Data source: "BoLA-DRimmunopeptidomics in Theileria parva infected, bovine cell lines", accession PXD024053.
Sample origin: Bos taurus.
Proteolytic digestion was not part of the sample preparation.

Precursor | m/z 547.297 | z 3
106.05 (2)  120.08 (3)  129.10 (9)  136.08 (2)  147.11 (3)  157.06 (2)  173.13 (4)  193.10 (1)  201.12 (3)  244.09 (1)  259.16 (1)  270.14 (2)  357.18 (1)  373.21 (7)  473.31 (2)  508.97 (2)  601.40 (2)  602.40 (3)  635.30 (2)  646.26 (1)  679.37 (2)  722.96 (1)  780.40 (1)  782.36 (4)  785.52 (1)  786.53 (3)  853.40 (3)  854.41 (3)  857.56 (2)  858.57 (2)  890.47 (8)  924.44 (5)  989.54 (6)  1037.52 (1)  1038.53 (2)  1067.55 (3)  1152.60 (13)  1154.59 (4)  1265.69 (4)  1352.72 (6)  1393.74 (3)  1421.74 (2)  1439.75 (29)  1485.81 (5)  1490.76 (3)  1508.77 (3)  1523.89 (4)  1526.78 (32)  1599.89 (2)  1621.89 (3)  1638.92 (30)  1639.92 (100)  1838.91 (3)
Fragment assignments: [(147.11, "y1 +K"), (373.21, "y3 +PE"), (890.47, "y7"), (989.54, "y8 +V"), (1152.60, "y9 +Y"), (1265.69, "y10 +I"), (1352.72, "y11 +S"), (1439.75, "y12 +S"), (1526.78, "y13 +S"), (201.12, "b2 +LS"), (129.10, "y1-H2O"), (1421.74, "y12-H2O"), (1508.77, "y13-H2O"), (270.14, "b3-H2O"), (357.18, "b4-H2O"), (173.13, "a2"), (120.08, "F immonium"), (136.08, "Y immonium")]
Sequence: LSSSIYVFVRDPEK
Confidence in the match: very high
Chemical formula: C75H118N18O23 | Calculated monoisotopic mass: 1638.8617 Da | Cleavages seen: 9 of 13 | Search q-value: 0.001 | Source protein: Mast/stem cell growth factor receptor Kit (KIT, P43481) | Residues: 103-116 | Taxon: Bos taurus | Measured neutral mass: 1638.869 Da | Order taken from the database: F8-D11, P12-E13